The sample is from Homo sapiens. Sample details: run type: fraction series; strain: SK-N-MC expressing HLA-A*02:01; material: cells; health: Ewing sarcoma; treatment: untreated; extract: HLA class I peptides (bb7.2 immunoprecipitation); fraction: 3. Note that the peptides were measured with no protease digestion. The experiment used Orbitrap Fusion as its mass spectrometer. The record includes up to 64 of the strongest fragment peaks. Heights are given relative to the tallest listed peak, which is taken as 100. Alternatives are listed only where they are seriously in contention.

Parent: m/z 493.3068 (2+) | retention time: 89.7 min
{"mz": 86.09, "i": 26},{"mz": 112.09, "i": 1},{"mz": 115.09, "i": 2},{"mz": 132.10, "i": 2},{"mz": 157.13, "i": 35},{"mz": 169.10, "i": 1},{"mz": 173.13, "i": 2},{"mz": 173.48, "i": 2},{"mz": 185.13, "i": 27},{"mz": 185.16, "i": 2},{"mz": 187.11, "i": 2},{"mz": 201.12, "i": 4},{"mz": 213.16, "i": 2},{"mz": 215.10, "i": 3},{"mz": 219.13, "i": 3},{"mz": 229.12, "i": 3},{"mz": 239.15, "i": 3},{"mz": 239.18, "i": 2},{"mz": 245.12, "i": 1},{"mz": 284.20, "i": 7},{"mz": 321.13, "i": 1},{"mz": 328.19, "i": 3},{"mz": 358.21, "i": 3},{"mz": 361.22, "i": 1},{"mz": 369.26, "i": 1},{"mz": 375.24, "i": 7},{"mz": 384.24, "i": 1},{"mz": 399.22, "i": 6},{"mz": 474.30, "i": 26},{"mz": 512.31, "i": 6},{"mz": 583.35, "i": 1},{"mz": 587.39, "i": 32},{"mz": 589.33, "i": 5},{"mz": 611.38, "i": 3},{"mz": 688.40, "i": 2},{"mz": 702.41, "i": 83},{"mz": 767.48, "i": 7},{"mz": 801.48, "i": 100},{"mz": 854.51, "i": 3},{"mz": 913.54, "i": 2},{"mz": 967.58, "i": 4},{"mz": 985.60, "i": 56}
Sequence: ALVDIVRSL
Confidence in the match: 99%
Elemental formula: C44H80N12O13; Calculated monoisotopic mass: 984.5968 Da; Precursor mass error: +2.3 ppm; Bond coverage: 7 of 8; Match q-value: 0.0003; Species: Homo sapiens; Precursor neutral mass: 984.599 Da; Order not fixed by the main ion series: A1-L2
Fragment assignments:
| m/z | ion |
|---|---|
| 801.48 | y7 |
| 702.41 | y6 |
| 985.60 | precursor |
| 157.13 | a2 |
| 587.39 | y5 |
| 185.13 | b2 |
| 86.09 | L/I immonium |
| 474.30 | y4 |
| 375.24 | y3 |
| 284.20 | b3 |
| 767.48 | b7 |
| 399.22 | b4 |
| 512.31 | b5 |
| 201.12 | y2-H2O |
| 328.19 | internal LVD |
| 219.13 | y2 |
| 611.38 | b6 |
| 229.12 | internal DI |
| 854.51 | b8 |
| 215.10 | internal VD |
| 358.21 | y3-NH3 |
| 185.16 | internal LV-CO |
| 132.10 | y1 |
| 213.16 | internal LV |
| 187.11 | internal VD-CO |
| 112.09 | R-NH3 immonium |
| 369.26 | internal IVR |
| 384.24 | b7²⁺ |